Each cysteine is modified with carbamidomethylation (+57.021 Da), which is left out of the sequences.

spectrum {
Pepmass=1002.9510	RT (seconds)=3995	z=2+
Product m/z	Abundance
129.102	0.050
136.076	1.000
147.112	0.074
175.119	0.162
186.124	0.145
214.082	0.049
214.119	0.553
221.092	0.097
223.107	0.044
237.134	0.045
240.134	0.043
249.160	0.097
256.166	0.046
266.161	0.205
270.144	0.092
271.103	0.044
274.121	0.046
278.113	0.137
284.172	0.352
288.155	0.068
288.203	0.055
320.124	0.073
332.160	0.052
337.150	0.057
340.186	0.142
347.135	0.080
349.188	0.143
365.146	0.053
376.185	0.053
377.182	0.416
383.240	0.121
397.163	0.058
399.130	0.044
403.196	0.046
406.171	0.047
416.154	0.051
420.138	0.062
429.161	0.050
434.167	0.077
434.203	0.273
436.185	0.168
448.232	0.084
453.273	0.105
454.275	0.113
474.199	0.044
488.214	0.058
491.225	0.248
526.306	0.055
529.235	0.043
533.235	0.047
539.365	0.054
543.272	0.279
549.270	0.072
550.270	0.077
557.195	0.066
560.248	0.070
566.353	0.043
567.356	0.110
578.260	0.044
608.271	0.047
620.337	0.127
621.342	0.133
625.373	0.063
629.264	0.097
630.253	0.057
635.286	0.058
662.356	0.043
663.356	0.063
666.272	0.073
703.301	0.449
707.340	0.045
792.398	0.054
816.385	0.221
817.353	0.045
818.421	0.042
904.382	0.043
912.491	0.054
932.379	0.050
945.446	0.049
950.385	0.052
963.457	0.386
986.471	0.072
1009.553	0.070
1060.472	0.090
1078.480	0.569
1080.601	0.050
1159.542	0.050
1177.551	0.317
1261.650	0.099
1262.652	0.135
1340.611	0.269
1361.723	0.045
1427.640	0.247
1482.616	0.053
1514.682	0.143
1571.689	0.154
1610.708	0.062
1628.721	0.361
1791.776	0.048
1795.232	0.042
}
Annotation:
129.10 → y1-H2O+
136.08 → immonium Y
147.11 → y1+
186.12 → a2+
214.12 → b2+
221.09 → int(YG)
237.13 → int(VH)
266.16 → y2-H2O+
274.12 → int(LC)
278.11 → int(YGG)
284.17 → y2+
349.19 → a3+
365.15 → int(YGGS)
376.19 → int(DFL)
377.18 → b3+
383.24 → y3+
397.16 → int(CVH)
420.14 → int(CCV)
434.20 → b4+
491.23 → b5+
543.27 → y4+
557.20 → int(CCVH)
560.25 → b6-H2O+
578.26 → b6+
703.30 → y5+
816.39 → y6+
963.46 → y7+
1060.47 → y8-H2O+
1078.48 → y8+
1159.54 → y9-H2O+
1177.55 → y9+
1340.61 → y10+
1427.64 → y11+
1514.68 → y12+
1571.69 → y13+
1610.71 → y14-H2O+
1628.72 → y14+
1791.78 → y15+
Assignment: (carb)-GLYGGSSYVDFLCCVHK [99%]
Modified residues: carbamylation on the N-terminus
Molecular formula: C88H129N23O27S2
Protein: Protein transport protein Sec24D (SEC24D, O94855)
Position in protein: 1009-1025
Observed mass: 2003.887 Da

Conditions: The sample comes from Homo sapiens. The proteins were cleaved with trypsin. Precursors were fragmented using HCD.